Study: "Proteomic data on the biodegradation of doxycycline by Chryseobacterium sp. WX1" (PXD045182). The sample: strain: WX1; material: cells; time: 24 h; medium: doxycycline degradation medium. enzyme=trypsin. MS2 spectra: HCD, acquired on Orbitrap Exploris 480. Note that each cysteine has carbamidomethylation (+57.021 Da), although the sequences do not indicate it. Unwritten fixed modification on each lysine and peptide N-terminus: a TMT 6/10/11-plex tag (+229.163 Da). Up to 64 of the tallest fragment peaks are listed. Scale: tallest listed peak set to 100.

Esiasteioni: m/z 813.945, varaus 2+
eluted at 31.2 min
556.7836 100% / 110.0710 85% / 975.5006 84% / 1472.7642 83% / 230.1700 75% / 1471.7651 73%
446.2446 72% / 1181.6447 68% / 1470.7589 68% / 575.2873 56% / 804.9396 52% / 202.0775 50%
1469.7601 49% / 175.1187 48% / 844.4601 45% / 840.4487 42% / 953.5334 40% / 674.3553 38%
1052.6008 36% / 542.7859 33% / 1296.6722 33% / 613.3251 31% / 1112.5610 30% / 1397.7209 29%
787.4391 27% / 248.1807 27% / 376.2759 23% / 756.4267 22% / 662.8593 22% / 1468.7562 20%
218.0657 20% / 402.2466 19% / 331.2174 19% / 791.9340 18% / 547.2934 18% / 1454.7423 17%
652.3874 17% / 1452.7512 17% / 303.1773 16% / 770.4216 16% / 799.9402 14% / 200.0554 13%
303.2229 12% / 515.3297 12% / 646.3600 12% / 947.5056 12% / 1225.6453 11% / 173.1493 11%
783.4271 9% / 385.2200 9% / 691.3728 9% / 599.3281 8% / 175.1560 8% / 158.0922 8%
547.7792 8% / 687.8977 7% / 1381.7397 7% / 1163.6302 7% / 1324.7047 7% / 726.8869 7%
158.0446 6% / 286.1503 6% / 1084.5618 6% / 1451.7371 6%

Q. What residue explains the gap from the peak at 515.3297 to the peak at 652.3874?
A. Measured gap 137.0577 versus residue mass 137.0589: a match to histidine (H).

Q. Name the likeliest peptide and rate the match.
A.
1. TDEVLGMHIVGAR - 0.99

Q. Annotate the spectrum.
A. imm. H (110.0710); y1-NH3 (158.0922); y1 (175.1187); whole tag (230.1700); y3-NH3 (286.1503); y3 (303.1773); a1 (303.2229); b1 (331.2174); y4-NH3 (385.2200); y4 (402.2466); b2 (446.2446); y5 (515.3297); a3 (547.2934); b8-H2O²⁺ (547.7792); b8²⁺ (556.7836); b3 (575.2873); b9²⁺ (613.3251); a4 (646.3600); y6 (652.3874); b10²⁺ (662.8593); b4 (674.3553); b11²⁺ (691.3728); b12²⁺ (726.8869); y7 (783.4271); b5 (787.4391); prec-H2O²⁺ (804.9396); y8 (840.4487); b6 (844.4601); a7 (947.5056); y9 (953.5334); b7 (975.5006); y10 (1052.6008); a8 (1084.5618); b8 (1112.5610); y11-H2O (1163.6302); y11 (1181.6447); b9 (1225.6453); y12 (1296.6722); b10 (1324.7047); b11 (1381.7397)